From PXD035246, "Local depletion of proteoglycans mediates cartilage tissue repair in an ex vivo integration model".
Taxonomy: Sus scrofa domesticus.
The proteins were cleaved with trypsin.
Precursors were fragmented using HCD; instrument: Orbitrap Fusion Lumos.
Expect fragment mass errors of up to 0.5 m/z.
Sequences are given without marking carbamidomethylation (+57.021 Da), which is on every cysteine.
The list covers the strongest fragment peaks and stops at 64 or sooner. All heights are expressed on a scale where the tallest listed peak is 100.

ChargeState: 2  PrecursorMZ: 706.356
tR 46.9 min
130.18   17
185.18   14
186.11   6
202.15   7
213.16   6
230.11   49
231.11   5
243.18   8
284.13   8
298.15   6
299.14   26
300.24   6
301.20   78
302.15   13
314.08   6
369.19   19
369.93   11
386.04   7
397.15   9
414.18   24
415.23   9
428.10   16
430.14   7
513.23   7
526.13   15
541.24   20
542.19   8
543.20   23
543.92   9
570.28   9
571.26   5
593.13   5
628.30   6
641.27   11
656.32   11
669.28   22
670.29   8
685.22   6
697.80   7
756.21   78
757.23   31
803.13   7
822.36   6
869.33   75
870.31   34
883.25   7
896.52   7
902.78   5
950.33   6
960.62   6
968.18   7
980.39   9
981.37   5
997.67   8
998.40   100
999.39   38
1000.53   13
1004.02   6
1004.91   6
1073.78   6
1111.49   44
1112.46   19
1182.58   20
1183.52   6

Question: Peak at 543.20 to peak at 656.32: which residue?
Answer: The difference is 113.12, which corresponds to leucine or isoleucine (L/I), residue mass 113.08.

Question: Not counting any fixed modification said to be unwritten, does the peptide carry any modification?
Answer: Yes. To be listed: a heavy SILAC label on R12.

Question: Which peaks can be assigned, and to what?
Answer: y1 (185.18) | a2 (202.15) | b2-NH3 (213.16) | b2 (230.11) | b3-NH3 (284.13) | y2 (299.14) | b3 (301.20) | y6-H2O++ (369.93) | a4 (386.04) | b4-NH3 (397.15) | b4 (414.18) | b4 M+1 (415.23) | y3 (428.10) | b5-NH3 (526.13) | y4 (541.24) | y4 M+1 (542.19) | b5 (543.20) | a6 (628.30) | b6 (656.32) | y5 (669.28) | y5 M+1 (670.29) | y6 (756.21) | y6 M+1 (757.23) | y7 (869.33) | y7 M+1 (870.31) | y8-H2O (980.39) | y8 (998.40) | y8 M+1 (999.39) | y9 (1111.49) | y9 M+1 (1112.46) | y10 (1182.58) | y10 M+1 (1183.52)

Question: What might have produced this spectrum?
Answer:
1) DNALELSQLENR(+10) - 0.99